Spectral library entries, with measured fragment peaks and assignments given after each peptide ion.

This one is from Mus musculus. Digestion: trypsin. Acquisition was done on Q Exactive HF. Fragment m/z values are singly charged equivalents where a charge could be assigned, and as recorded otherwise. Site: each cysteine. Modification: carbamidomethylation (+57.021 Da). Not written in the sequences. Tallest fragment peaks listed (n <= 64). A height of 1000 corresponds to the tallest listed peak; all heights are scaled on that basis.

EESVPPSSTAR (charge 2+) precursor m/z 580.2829
	715.375, 1000 y7
	328.115, 168 b3-H2O
	129.103, 141
	618.322, 109 y6
	310.104, 68
	901.475, 60 y9
	241.083, 56 b2-H2O
	309.665, 56 y6++
	231.098, 50 a2
	259.093, 48 b2
	381.178, 47
	175.119, 45 y1
	147.113, 41
	141.103, 40
	346.126, 40 b3
	244.166, 39
	399.188, 37
	110.072, 31
	136.076, 31
	159.113, 28
	130.087, 28
	698.348, 27 y7-NH3
	213.088, 26
	102.056, 26 a1
	409.172, 23
	181.098, 21
	697.365, 20 y7-H2O
	521.270, 20 y5
	230.114, 17
	427.184, 17 b4-H2O
	183.113, 17
	200.140, 16
	304.163, 16
	113.108, 15
	814.443, 15 y8
	195.077, 14
	300.120, 14
	201.088, 13
	229.429, 12
	101.072, 11
Estimated probability: 99%

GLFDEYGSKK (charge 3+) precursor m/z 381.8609
	120.081, 1000 Imm-F
	143.118, 852 a2
	129.103, 319 y1-H2O
	136.076, 199 Imm-Y
	171.113, 132 b2
	263.103, 130 int. FD
	592.321, 107
	235.108, 106 int. FD-CO
	147.113, 102 y1
	419.262, 93 y4
	217.097, 88
	582.325, 79 y5
	826.395, 76 y7
	201.123, 71
	436.231, 69
	130.086, 68 y1-NH3
	711.368, 63 y6
	175.119, 62
	103.055, 44
	110.072, 44
	217.082, 43 int. DE-CO
	216.135, 41 int. SK
	157.134, 37
	392.146, 36 int. FDE
	245.077, 36 int. DE
	364.186, 34
	191.118, 31
	267.146, 30
	240.135, 29
	183.113, 27
	255.145, 27
	173.129, 25
	251.150, 24
	186.020, 24
	228.135, 23
	233.165, 23
	166.061, 22
	693.358, 21 y6-H2O
	275.208, 21 y2
	354.189, 17
	159.077, 15
	185.165, 14
	362.240, 14 y3
	973.464, 14 y8
	102.056, 11 Imm-E
	269.161, 11
	130.065, 11
	158.093, 10
	197.129, 10
Estimated probability: 99%

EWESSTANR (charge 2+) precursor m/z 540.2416
	129.103, 1000
	635.312, 814 y6
	764.352, 732 y7
	202.083, 698
	157.061, 681
	270.125, 601
	147.113, 589
	298.119, 578 b2-H2O
	174.088, 541
	130.065, 402
	175.119, 399 y1
	548.280, 377 y5
	288.135, 357 a2
	136.076, 350
	173.129, 327
	120.081, 321
	102.056, 306 a1
	130.087, 299
	409.245, 298
	110.072, 298
	680.381, 298
	461.248, 294 y4
	1081.486, 289
	360.199, 244 y3
	169.097, 240
	679.379, 237
	1081.564, 231
	101.072, 228
	273.120, 225
	303.214, 201
	280.108, 200
	246.182, 199
	141.102, 183
	953.391, 178
	201.124, 165
	808.440, 163
	1063.475, 162
	879.477, 158
	187.087, 152
	159.077, 150
	131.082, 150
	129.066, 147
	132.081, 146
	256.093, 141
	184.072, 138
	185.056, 135
	240.135, 131
	255.109, 127
	791.414, 126
	271.140, 124
	171.077, 121
	878.475, 117
	289.162, 109 y2
	204.135, 109
	382.173, 105
	115.051, 99
	228.098, 95
	427.162, 95 b3-H2O
	976.492, 94
	199.072, 92
	316.130, 91 b2
	139.051, 91
	746.344, 88 y7-H2O
	523.300, 87
Estimated probability: 99%

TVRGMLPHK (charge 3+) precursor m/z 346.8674
	129.103, 1000 y1-H2O
	235.119, 732
	147.113, 486 y1
	545.288, 451 b5
	120.081, 443
	110.072, 414 Imm-H
	136.076, 402
	381.225, 398 y3
	130.087, 361 y1-NH3
	284.172, 309 y2
	173.129, 291 a2
	234.145, 274
	175.119, 262
	143.118, 256
	517.292, 227 a5
	166.061, 197
	266.162, 191 y2-H2O
	385.220, 167
	397.208, 139
	253.130, 131
	207.113, 118
	521.294, 104
	330.225, 102
	115.087, 98
	156.077, 97
	363.214, 91 y3-H2O
	183.113, 90 b2-H2O
	207.125, 87
	527.277, 85 b5-H2O
	658.372, 80 b6
	197.129, 80
	199.181, 78
	158.093, 76
	484.289, 74
	259.149, 71
	557.323, 71
	294.156, 70
	244.166, 69
	458.255, 67 int. RGML
	102.056, 66
	200.140, 65
	275.123, 64
	155.118, 63
	104.054, 62 Imm-M
	232.141, 62
	101.072, 58
	201.124, 57 b2
	112.087, 57 Imm-R-NH3
	329.088, 56
	113.071, 56
	215.139, 55
	131.082, 55
	228.650, 55
	414.247, 55 b4
	343.209, 54
	171.113, 52
	216.135, 46
	193.098, 34
	248.151, 31
	141.066, 29
	141.102, 28
	499.282, 28
	128.107, 27
	195.077, 27
Estimated probability: 99%